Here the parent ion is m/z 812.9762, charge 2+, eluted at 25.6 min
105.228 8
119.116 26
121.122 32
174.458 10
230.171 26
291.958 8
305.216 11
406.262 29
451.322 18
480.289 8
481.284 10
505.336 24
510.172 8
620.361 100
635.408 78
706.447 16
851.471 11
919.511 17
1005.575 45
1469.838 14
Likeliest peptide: [TMTpro]-TVDPTTAPSK[TMTpro] (0.99)
Modifications: a TMTpro tag on the N-terminus and a TMTpro tag on K10 | Precursor mass error: +3.1 ppm | Backbone bonds with an ion: 6 of 9 | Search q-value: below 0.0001 | Taxon: Mus musculus
Annotated peaks:
305.22,whole tag
406.26,b1
451.32,y1
505.34,b2
620.36,b3
635.41,y3
706.45,y4
919.51,b6

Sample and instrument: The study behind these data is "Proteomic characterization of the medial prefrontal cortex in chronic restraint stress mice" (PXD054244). Species: Mus musculus. Conditions of this sample: material: medial prefrontal cortex. Digestion of the proteins employed trypsin. Instrument for these spectra: Orbitrap Fusion Lumos.